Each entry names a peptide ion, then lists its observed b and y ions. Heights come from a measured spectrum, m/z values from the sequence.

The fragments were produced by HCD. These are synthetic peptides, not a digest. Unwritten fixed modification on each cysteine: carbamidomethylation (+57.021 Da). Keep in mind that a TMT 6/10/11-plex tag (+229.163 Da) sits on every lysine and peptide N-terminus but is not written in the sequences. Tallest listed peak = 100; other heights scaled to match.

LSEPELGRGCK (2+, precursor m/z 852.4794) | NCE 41
	343.254|63 b_1
	376.276|24 y_1
	403.729|1 y_5^2+
	430.286|53 b_2
	460.271|13 y_6^2+
	536.306|14 y_2
	556.319|4 b_8^2+
	559.329|72 b_3
	573.319|42 y_8^2+
	584.830|2 b_9^2+
	593.328|46 y_3
	637.840|3 y_9^2+
	656.382|6 b_4
	664.845|2 b_10^2+
	681.356|4 y_10^2+
	749.429|5 y_4
	785.424|33 b_5
	806.450|11 y_5
	898.508|12 b_6
	919.534|37 y_6
	955.530|8 b_7
	1048.577|4 y_7
	1111.631|8 b_8
	1145.630|100 y_8
	1168.652|2 b_9
	1274.672|10 y_9
	1328.683|3 b_10
	1361.704|37 y_10

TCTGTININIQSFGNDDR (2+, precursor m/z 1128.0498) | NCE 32
	175.119|75 y_1
	290.146|100 y_2
	331.218|25 b_1
	491.249|12 b_2
	592.296|12 b_3
	649.318|12 b_4
	723.306|25 y_6
	750.365|38 b_5
	810.338|25 y_7
	863.449|38 b_6
	938.396|25 y_8
	977.492|38 b_7
	1090.576|25 b_8
	1165.523|25 y_10
	1204.619|12 b_9
	1317.703|12 b_10
	1392.650|25 y_12
	1445.762|12 b_11

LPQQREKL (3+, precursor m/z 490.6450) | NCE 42
	132.102|2 y_1
	343.254|100 b_1
	387.755|2 y_4^2+
	426.766|5 b_5^2+
	440.307|4 b_2
	451.785|2 y_5^2+
	489.360|19 y_2
	515.814|2 y_6^2+
	564.340|46 y_7^2+
	568.366|16 b_3
	618.402|15 y_3
	696.424|3 b_4
	1127.673|3 y_7

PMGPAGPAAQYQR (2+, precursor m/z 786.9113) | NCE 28
	175.119|55 y_1
	458.263|74 b_2
	466.241|10 y_3
	515.285|100 b_3
	594.299|9 y_4
	665.337|8 y_5
	683.375|36 b_5
	740.396|54 b_6
	833.426|25 y_7
	961.485|12 y_9
	979.523|24 b_9
	1058.538|58 y_10
	1107.582|22 b_10
	1115.559|48 y_11
	1246.600|14 y_12
	1270.645|10 b_11
	1398.704|13 b_12

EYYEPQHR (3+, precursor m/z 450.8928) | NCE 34
	156.593|2 y_2^2+
	175.119|21 y_1
	269.148|31 y_4^2+
	312.178|21 y_2
	359.213|35 b_1
	440.236|20 y_3
	522.276|100 b_2
	537.289|96 y_4
	666.332|6 y_5
	685.339|49 b_3
	814.382|16 b_4

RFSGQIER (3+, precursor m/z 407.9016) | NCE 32
	175.119|100 y_1
	193.639|14 b_1^2+
	267.173|7 b_2^2+
	304.162|24 y_2
	339.200|10 b_4^2+
	386.271|3 b_1
	403.230|72 b_5^2+
	417.246|48 y_3
	459.772|21 b_6^2+
	524.293|48 b_7^2+
	545.304|14 y_4
	602.326|31 y_5
	677.393|10 b_4
	689.358|17 y_6
	805.452|24 b_5
	836.426|14 y_7

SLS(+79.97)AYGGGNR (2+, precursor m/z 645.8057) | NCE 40
	175.119|100 y_1
	289.162|6 y_2
	317.202|85 b_1
	346.183|6 y_3
	403.205|11 y_4
	430.286|35 b_2
	460.226|28 y_5
	623.290|23 y_6
	694.327|32 y_7

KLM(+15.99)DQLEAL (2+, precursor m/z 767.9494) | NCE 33
	132.102|4 y_1
	203.139|5 y_2
	332.182|1 y_3
	481.791|44 b_4^2+
	545.820|35 b_5^2+
	587.428|6 b_1
	602.362|37 b_6^2+
	666.883|100 b_7^2+
	700.512|3 b_2
	702.402|52 b_8^2+
	847.548|1 b_3
	962.575|3 b_4
	1090.633|3 b_5
	1203.717|2 b_6

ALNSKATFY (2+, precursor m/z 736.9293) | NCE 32
	301.207|37 b_1
	329.150|3 y_2
	414.291|22 b_2
	486.816|31 b_5^2+
	522.334|45 b_6^2+
	528.334|17 b_3
	572.858|100 b_7^2+
	615.366|10 b_4
	646.392|90 b_8^2+
	858.492|12 y_5
	945.524|20 y_6
	972.624|4 b_5
	1043.661|3 b_6
	1059.567|30 y_7
	1144.709|3 b_7
	1172.651|34 y_8

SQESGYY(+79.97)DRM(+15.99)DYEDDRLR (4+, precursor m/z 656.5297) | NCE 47
	175.119|39 y_1
	222.656|42 y_3^2+
	280.169|100 y_4^2+
	288.203|25 y_2
	317.202|26 b_1
	337.683|11 y_5^2+
	402.204|1 y_6^2+
	444.304|8 y_3
	445.261|29 b_2
	483.736|20 y_7^2+
	541.249|4 y_8^2+
	559.331|3 y_4
	574.303|21 b_3
	661.335|9 b_4
	674.358|2 y_5
	698.293|3 b_9^2+
	718.357|13 b_5
	881.420|6 b_6
	1239.477|3 b_8

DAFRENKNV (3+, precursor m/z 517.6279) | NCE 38
	118.086|4 y_1
	232.129|9 y_2
	345.197|56 b_1
	360.206|21 b_4^2+
	416.234|61 b_2
	424.727|9 b_5^2+
	481.748|7 b_6^2+
	494.790|4 y_6^2+
	563.303|51 b_3
	568.325|11 y_7^2+
	589.387|18 y_3
	603.843|100 y_8^2+
	660.377|2 b_7^2+
	703.430|18 y_4
	717.399|2 b_8^2+
	832.473|18 y_5
	962.489|5 b_6

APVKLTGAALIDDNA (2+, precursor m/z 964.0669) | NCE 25
	204.098|2 y_2
	301.207|35 b_1
	434.152|3 y_4
	497.328|5 b_3
	547.236|6 y_5
	563.373|3 b_7^2+
	598.892|12 b_8^2+
	634.411|30 b_9^2+
	660.320|4 y_6
	690.953|64 b_10^2+
	731.357|3 y_7
	747.495|85 b_11^2+
	805.008|84 b_12^2+
	813.967|9 y_14^2+
	854.586|4 b_4
	859.416|3 y_9
	862.522|100 b_13^2+
	919.543|61 b_14^2+
	960.463|4 y_10
	967.670|6 b_5
	1068.718|7 b_6
	1125.740|3 b_7
	1196.777|7 b_8
	1267.814|7 b_9
	1380.898|6 b_10
	1493.982|3 b_11
	1626.926|9 y_14

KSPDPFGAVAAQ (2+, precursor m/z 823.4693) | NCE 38
	147.076|24 y_1
	218.114|16 y_2
	289.151|4 y_3
	565.834|16 b_6^2+
	587.428|14 b_1
	594.345|69 b_7^2+
	629.863|100 b_8^2+
	674.460|8 b_2
	679.398|35 b_9^2+
	714.916|14 b_10^2+
	750.435|2 b_11^2+
	886.540|31 b_4
	1187.682|2 b_7
	1258.720|6 b_8

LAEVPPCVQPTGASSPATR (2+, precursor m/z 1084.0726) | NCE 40
	175.119|9 y_1
	276.167|1 y_2
	343.254|28 b_1
	414.291|31 b_2
	444.257|9 y_4
	531.289|3 y_5
	543.334|100 b_3
	618.321|2 y_6
	642.402|22 b_4
	689.358|2 y_7
	739.455|1 b_5
	746.379|5 y_8
	763.375|4 y_15^2+
	847.427|2 y_9
	944.480|21 y_10
	996.539|2 b_7
	1072.538|6 y_11
	1171.607|4 y_12
	1331.637|3 y_13
	1428.690|8 y_14
	1525.743|33 y_15
	1624.811|4 y_16
	1753.854|1 y_17
	1824.891|2 y_18